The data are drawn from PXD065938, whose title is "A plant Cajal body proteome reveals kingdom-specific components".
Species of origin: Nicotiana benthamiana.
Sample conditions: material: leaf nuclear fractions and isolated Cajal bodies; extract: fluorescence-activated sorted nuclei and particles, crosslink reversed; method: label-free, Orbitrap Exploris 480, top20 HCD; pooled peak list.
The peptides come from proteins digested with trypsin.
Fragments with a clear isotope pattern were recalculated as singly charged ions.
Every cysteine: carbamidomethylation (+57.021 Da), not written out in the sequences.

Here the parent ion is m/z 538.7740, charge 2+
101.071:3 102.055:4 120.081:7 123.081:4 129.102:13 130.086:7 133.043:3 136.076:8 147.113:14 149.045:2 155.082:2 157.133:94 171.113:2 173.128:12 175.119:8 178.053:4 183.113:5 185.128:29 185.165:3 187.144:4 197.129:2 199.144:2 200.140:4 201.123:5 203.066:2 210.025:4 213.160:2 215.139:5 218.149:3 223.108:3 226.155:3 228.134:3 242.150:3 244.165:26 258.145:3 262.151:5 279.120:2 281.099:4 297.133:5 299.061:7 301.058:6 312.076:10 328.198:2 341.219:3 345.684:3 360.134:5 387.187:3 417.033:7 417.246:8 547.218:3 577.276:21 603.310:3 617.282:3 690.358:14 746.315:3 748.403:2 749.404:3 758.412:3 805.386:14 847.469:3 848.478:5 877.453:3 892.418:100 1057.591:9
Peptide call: AISDICAQAK (almost certain, 99%)
Modified residues: only the fixed ones; Share of listed intensity explained: 67%; Cleavages seen: 7 of 9; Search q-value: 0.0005; Order taken from the database: A1-I2, A7-Q8
Peak assignments:
892.418	y(8)
157.133	a(2)
185.128	b(2)
244.165	a(3)
577.276	y(5)
690.358	y(6)
147.113	y(1)
805.386	y(7)
129.102	y(1)-H2O
417.246	y(4)
130.086	y(1)-NH3
201.123	y(2)-NH3
360.134	CAQ internal
200.140	y(2)-H2O
218.149	y(2)
387.187	b(4)
133.043	imm. C(cam)
345.684	y(6)++
101.071	imm. Q
203.066	SD internal
328.198	y(3)-H2O